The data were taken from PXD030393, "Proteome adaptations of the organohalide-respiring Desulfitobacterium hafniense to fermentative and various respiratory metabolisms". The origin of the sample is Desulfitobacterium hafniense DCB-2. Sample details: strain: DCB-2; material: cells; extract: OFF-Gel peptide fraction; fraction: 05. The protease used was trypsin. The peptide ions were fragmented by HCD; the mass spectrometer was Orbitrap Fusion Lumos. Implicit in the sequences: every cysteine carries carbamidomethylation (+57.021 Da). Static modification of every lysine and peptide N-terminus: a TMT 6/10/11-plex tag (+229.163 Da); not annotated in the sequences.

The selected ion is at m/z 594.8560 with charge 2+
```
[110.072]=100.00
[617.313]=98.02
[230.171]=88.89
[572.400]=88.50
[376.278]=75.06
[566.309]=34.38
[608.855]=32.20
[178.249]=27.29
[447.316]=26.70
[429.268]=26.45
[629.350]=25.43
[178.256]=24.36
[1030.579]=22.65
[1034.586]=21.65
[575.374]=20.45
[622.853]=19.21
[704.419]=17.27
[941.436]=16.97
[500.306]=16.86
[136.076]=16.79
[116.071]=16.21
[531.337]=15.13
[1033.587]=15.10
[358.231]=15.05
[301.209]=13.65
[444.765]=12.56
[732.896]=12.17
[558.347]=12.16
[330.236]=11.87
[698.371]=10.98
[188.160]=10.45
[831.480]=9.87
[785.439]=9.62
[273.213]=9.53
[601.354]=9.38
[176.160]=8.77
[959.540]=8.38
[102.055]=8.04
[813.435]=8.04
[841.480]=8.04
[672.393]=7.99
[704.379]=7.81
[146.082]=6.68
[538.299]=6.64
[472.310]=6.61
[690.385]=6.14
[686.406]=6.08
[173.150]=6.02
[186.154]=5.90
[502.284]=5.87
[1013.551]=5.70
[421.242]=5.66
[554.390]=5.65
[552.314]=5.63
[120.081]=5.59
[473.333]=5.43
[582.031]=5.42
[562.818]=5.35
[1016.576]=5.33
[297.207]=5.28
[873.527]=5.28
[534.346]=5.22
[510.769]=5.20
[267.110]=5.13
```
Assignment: QGSDPVK
How sure: 75%
Runners-up: another sequence or form (25%)
Measured neutral mass: 1187.697 Da
Ions assigned: 376.278 [y1] | 572.400 [y3] | 831.480 [y6] | 358.231 [b1] | 502.284 [b3] | 617.313 [b4] | 813.435 [b6] | 554.390 [y3-H2O] | 330.236 [a1] | 785.439 [a6] | 230.171 [tag ion]